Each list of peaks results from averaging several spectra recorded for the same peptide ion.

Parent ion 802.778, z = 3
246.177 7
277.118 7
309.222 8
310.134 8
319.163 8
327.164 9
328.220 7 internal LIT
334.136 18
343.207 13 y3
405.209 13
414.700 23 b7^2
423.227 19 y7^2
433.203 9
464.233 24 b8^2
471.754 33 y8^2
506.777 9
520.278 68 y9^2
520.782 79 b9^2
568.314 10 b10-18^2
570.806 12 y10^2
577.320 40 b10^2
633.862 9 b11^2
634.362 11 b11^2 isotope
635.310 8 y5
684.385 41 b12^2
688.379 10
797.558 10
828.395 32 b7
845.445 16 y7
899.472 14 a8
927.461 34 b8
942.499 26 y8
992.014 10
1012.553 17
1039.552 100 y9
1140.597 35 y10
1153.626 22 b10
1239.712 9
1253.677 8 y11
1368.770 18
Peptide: ERWPSTAVILITPPPIYEPAR (prob. 0.99)
Molecular formula: C113H176N28O30
Matched intensity: 80%
Order taken from the database: E1-A7, P15-I16, Y17-E18, P19-R21

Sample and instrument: Biological source: Zea mays. Fragmentation was carried out by CID.